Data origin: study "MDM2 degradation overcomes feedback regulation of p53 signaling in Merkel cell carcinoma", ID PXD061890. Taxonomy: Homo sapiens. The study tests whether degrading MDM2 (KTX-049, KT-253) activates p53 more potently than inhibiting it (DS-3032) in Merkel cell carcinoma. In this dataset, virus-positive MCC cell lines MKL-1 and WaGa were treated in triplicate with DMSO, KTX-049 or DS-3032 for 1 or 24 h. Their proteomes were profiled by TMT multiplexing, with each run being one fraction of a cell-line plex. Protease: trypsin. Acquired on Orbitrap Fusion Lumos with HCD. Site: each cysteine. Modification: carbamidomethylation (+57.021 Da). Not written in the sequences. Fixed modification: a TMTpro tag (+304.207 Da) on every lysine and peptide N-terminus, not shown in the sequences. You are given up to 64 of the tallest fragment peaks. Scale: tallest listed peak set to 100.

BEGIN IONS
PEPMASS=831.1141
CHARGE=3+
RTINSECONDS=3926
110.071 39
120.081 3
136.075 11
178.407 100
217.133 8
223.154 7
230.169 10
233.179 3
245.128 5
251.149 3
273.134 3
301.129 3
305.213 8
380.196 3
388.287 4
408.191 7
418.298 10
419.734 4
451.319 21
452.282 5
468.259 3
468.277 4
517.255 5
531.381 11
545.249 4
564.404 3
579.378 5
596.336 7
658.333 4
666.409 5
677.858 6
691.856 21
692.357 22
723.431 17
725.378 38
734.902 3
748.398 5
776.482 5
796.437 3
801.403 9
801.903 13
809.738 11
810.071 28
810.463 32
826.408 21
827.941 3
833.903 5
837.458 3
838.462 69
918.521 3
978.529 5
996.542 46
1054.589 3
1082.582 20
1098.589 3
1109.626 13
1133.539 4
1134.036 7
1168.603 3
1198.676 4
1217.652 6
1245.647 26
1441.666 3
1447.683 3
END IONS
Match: YQEIPFYHIWSGSQK [high, 99%]
Modifications: only the fixed ones; Chemical formula: C106[13C]14H173N23[15N]4O30; Theoretical neutral mass: 2490.3193 Da; Source protein: Netrin receptor UNC5B (UNC5B, Q8IZJ1); Location: 774-788; Species: Homo sapiens
Fragment assignments:
y1: 451.319
y2: 579.378
y3: 666.409
y4: 723.431
y5: 810.463
y6: 996.542
y7: 1109.626
b1: 468.277
b2: 596.336
b3: 725.378
b4: 838.462
b6: 1082.582
b7: 1245.647
b8²⁺: 691.856
b9²⁺: 748.398
y6-H2O: 978.529
a6: 1054.589
a7: 1217.652
int PF-CO: 217.133
int HI-CO: 223.154
int PF: 245.128
int HI: 251.149
int YH-CO: 273.134
int YH: 301.129
int PFY: 408.191
int PFYH: 545.249
int PFYHI: 658.333
immonium H: 110.071
immonium F: 120.081
immonium Y: 136.075
whole tag: 305.213
b8²⁺ 13C: 692.357